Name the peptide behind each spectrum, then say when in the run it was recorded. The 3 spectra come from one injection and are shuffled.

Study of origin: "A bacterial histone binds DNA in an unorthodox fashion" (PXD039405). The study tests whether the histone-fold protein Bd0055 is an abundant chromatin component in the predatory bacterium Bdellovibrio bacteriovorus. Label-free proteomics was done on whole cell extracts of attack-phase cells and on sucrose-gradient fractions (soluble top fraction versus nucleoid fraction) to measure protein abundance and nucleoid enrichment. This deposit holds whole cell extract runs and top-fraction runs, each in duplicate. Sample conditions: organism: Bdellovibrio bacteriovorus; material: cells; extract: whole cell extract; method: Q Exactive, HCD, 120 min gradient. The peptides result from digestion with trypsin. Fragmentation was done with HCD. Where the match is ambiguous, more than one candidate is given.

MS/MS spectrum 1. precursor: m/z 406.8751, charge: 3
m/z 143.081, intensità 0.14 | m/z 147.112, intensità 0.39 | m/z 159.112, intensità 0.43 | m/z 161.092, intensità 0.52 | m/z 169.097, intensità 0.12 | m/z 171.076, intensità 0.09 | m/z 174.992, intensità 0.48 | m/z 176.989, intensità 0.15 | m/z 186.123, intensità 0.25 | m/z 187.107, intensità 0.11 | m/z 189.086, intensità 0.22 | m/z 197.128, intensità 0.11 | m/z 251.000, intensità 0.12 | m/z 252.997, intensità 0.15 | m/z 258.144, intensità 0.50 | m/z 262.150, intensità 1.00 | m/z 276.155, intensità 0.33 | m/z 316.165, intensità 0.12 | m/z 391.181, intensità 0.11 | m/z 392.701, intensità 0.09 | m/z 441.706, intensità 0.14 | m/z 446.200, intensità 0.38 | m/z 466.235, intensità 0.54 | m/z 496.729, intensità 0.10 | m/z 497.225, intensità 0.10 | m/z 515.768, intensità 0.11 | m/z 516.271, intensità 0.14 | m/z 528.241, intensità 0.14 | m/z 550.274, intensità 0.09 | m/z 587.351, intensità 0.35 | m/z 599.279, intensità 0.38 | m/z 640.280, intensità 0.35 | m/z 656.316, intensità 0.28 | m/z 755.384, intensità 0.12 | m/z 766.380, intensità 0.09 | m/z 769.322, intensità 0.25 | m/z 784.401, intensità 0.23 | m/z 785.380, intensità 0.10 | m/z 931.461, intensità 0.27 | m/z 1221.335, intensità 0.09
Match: TSVFK(cam)AHDEK
Confidence in the match: 0.90
Lower-ranked matches: none
Assignments: {"y1": 147.112, "internal SV-CO": 159.112, "a2": 161.092, "internal SV-H2O": 169.097, "b2-H2O": 171.076, "internal SV": 187.107, "b2": 189.086, "y2-H2O": 258.144, "y2": 276.155, "y3": 391.181, "y6++": 392.701, "y7++": 466.235, "y8++": 515.768, "y4": 528.241, "y9-H2O++": 550.274, "y5": 599.279, "y6-H2O": 766.380, "y6": 784.401, "y7": 931.461}
Recorded at 33.5 min

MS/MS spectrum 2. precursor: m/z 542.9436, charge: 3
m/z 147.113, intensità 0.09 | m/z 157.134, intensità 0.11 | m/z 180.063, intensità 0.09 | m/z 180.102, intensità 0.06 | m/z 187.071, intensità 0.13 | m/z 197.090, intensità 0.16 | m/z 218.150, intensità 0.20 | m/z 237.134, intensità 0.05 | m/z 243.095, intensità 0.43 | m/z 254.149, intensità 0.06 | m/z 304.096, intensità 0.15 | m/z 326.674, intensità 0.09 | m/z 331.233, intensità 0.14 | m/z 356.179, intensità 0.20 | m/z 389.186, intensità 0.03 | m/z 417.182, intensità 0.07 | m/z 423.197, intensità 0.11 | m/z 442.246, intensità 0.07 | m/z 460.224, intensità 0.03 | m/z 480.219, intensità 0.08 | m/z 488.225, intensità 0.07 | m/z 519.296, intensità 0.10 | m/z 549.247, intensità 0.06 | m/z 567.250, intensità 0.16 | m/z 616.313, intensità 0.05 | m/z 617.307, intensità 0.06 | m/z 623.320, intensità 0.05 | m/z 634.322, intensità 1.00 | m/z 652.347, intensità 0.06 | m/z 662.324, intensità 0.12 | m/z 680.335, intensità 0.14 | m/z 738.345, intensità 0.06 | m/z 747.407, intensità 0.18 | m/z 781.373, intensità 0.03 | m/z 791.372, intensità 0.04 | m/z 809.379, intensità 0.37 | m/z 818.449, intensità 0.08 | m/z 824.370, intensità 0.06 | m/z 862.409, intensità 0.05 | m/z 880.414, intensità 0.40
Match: ADVHGSLEAIN(deam)GMLAK
Confidence in the match: 0.99
Lower-ranked matches: none
Assignments: {"y1": 147.113, "b2": 187.071, "y2": 218.150, "internal VH": 237.134, "internal N(deam)GM": 304.096, "y3": 331.233, "internal IN(deam)GM": 417.182, "b4": 423.197, "b5": 480.219, "y5": 519.296, "b6": 567.250, "y6": 634.322, "b7-H2O": 662.324, "b7": 680.335, "y7": 747.407, "b8-H2O": 791.372, "b8": 809.379, "y8": 818.449, "b9-H2O": 862.409, "b9": 880.414}
Recorded at 89.9 min

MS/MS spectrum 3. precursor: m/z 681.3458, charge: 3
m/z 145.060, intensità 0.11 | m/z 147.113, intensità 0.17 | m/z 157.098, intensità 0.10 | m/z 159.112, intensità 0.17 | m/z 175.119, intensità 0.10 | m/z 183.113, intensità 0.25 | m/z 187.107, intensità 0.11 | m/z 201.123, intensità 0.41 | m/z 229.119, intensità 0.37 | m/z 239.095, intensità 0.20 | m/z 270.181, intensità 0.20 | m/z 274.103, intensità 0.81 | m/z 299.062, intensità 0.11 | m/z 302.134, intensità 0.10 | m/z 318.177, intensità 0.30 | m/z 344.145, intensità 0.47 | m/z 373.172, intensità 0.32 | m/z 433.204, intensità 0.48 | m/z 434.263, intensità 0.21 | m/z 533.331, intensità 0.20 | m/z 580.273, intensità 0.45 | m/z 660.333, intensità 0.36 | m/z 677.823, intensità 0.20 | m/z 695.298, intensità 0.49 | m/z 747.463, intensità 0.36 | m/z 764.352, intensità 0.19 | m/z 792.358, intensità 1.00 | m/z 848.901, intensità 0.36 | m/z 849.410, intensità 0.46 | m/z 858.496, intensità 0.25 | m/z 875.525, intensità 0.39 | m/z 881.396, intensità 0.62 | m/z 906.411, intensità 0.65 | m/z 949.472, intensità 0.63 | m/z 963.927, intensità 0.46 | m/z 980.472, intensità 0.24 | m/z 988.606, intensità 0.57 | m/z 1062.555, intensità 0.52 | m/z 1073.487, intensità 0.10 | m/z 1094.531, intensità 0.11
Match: GVLAVEHNELVSVDFN(deam)GNK
Confidence in the match: 0.95
Lower-ranked matches: none
Assignments: {"y1": 147.113, "b2": 157.098, "b3": 270.181, "internal SVD": 302.134, "y3": 318.177, "y4": 433.204, "y5": 580.273, "y6": 695.298, "y8": 881.396, "b9": 949.472, "y9": 980.472, "b10": 1062.555}
Recorded at 110.1 min